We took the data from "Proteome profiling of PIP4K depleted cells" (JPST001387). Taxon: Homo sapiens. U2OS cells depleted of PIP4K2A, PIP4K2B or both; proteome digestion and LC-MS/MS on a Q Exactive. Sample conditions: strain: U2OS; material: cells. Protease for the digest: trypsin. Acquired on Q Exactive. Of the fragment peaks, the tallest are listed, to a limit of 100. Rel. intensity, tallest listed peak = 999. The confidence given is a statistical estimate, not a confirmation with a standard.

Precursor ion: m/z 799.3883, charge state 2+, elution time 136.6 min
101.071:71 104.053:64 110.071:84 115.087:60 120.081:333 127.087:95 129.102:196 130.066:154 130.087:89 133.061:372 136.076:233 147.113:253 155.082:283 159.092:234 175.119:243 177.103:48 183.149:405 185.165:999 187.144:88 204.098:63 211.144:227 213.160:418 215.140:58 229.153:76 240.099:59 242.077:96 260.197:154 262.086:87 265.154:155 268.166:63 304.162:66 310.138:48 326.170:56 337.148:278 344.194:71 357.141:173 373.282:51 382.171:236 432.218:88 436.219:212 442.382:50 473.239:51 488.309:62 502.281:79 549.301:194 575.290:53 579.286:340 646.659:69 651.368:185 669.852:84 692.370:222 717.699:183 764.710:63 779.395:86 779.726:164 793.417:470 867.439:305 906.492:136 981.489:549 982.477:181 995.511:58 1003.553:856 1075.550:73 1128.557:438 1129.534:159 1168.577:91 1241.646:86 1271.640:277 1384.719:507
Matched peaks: 147.11 -> y1 +K | 260.20 -> y2 +L | 373.28 -> y3 +I | 488.31 -> y4 +D | 651.37 -> y5 +Y | 867.44 -> y7 +TD | 981.49 -> y8 +N | 1128.56 -> y9 +F | 1241.65 -> y10 +L | 669.85 -> y11++ +P | 357.14 -> b4 | 129.10 -> y1-H2O | 130.09 -> y1-NH3 | 242.08 -> b3-H2O | 268.17 -> internal GPL | 120.08 -> immonium F | 136.08 -> immonium Y
First choice: DSGPLFNTDYDILK
Assignment confidence: very strong, 99%
Mods: none
Formula: C72H108N16O25
Precursor mass error: -3.2 ppm
Backbone bonds with an ion: 10 of 13
Protein: DNA polymerase delta subunit 3 (POLD3, Q15054)
Residues: 110-123
Taxon: Homo sapiens
Residues the ladder does not order: D1-G3, T8-D9